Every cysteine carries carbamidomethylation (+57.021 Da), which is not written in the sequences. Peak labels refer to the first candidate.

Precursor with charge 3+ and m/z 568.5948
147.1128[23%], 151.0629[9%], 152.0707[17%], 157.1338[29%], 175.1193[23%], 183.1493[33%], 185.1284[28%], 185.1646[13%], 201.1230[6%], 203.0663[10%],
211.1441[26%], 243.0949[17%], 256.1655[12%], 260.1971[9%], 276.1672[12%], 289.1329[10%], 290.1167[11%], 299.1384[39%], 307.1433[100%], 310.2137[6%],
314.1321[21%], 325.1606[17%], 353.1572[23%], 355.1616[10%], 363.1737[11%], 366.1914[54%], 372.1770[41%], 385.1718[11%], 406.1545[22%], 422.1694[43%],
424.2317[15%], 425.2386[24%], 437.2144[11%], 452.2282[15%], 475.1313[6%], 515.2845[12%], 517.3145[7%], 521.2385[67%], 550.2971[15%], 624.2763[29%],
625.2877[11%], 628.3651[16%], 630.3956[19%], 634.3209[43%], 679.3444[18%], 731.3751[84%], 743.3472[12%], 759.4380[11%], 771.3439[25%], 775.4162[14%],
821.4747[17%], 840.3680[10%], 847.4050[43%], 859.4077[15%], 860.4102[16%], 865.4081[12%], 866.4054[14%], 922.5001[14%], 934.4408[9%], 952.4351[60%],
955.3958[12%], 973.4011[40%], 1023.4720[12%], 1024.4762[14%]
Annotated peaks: 147.1128 [y1] | 183.1493 [int(PL-28)] | 203.0663 [int(SD)] | 211.1441 [int(PL)] | 289.1329 [y2-18] | 290.1167 [y2-17] | 307.1433 [y2] | 310.2137 [int(PLV)] | 325.1606 [a4] | 353.1572 [b4] | 366.1914 [y6^2+] | 422.1694 [y3] | 424.2317 [a5] | 425.2386 [int(DPLV)] | 452.2282 [b5] | 521.2385 [y4] | 624.2763 [b7] | 634.3209 [y5] | 731.3751 [y6] | 743.3472 [a8] | 771.3439 [b8] | 840.3680 [b9-18] | 955.3958 [b10-18] | 973.4011 [b10]
Sequences that fit:
  ASGHVDGFSDPLVDCK: 99%
PTMs: only the fixed ones
Molecular formula: C72H110N20O26S
Precursor error: +0.3 ppm
Share of listed intensity explained: 51%
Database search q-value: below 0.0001
Measured neutral mass: 1702.763 Da
Looks chimeric with: LASGEEIFDR/2 at m/z 568.78, with 175.1193 [y1] | 185.1284 [b2] | 437.2144 [y3] | 550.2971 [y4] | 679.3444 [y5] | 865.4081 [y7] | 952.4351 [y8] | 1023.4720 [y9]

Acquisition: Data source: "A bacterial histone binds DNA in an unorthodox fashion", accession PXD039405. Recorded for this sample: organism: Bdellovibrio bacteriovorus; material: cells; extract: whole cell extract; method: Q Exactive, HCD, 120 min gradient. Proteolysis: trypsin. Ions fragmented via HCD.